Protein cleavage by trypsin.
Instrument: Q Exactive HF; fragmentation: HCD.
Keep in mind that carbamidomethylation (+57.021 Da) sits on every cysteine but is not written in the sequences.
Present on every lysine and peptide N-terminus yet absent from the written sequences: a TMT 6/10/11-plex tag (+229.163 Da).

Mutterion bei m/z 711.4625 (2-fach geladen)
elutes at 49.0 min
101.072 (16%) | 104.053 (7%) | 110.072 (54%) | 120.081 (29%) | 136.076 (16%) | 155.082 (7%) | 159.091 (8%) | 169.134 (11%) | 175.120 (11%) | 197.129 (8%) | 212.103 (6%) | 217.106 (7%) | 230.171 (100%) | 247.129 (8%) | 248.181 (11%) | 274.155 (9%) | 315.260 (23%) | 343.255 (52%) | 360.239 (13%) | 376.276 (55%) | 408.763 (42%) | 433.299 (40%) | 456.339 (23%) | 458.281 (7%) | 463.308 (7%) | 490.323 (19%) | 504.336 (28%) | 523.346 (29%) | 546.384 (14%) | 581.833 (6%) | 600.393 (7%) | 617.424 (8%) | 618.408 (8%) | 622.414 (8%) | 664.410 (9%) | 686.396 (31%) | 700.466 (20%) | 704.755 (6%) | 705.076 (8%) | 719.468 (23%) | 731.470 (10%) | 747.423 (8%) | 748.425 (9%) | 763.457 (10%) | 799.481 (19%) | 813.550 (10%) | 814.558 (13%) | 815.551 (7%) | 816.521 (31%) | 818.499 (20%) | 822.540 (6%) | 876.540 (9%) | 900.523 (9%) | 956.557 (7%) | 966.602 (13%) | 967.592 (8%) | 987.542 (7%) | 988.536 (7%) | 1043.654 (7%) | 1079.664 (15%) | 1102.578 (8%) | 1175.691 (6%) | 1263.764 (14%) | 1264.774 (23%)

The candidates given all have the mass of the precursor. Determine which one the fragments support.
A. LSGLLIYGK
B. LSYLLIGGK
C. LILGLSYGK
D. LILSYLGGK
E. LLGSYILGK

Answer: E, LLGSYILGK. Tally of matched b and y ions: 6 for A, 5 for B, 5 for C, 6 for D and 9 for E.

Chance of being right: 0.99
Identified fragments:
- 376.276: y1+
- 433.299: y2+
- 546.384: y3+
- 1079.664: y8+
- 343.255: b1+
- 456.339: b2+
- 600.393: b4+
- 763.457: b5+
- 876.540: b6+
- 315.260: a1+
- 136.076: imm(Y)
- 230.171: tag ion